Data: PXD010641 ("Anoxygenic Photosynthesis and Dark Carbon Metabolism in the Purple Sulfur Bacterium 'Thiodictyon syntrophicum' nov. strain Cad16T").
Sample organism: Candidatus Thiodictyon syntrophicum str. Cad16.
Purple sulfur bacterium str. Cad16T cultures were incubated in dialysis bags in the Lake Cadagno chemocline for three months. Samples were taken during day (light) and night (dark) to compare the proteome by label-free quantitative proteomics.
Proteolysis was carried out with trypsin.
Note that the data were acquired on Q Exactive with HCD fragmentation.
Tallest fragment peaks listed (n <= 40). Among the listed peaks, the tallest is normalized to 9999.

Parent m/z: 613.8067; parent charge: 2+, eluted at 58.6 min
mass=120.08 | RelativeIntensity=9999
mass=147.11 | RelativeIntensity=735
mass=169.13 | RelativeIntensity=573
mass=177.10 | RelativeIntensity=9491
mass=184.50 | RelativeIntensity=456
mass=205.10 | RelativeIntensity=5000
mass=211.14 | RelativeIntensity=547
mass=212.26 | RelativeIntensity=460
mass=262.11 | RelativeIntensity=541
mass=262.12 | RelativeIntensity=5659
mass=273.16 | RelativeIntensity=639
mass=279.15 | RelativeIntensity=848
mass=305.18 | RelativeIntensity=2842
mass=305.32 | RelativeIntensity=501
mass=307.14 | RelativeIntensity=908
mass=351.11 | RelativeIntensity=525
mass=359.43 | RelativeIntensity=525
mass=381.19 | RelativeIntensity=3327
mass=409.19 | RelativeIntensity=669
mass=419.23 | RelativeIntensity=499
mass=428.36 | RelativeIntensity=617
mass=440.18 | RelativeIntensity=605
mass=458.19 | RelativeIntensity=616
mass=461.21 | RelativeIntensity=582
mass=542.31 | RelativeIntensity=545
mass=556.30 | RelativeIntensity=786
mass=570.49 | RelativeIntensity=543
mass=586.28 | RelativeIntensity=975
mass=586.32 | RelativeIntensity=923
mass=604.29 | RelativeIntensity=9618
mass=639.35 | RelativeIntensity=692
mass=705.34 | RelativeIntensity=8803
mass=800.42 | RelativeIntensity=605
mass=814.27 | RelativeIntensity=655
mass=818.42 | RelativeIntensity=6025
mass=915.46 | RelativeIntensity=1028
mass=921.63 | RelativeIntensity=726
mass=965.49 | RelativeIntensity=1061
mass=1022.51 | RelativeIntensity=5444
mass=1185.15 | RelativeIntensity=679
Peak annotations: imm(F) 120.08, y1 147.11, a2 177.10, b2 205.10, b3 262.12, y3 305.18, a4 381.19, b4 409.19, int GFIT 419.23, int PSDGT 458.19, y6-H2O 586.28, y6 604.29, y7 705.34, y8-H2O 800.42, y8 818.42, y9 965.49, y10 1022.51
Best match: GFGFITPSDGTK
Reliability: firm, 99%
Elemental formula: C56H83N13O18; Monoisotopic mass: 1225.5979 Da; Explained intensity: 83%; Bonds covered: 7 of 11; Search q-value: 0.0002; Organism: Candidatus Thiodictyon; Residues whose order the peaks leave open: G1-F2, P7-D9, G10-T11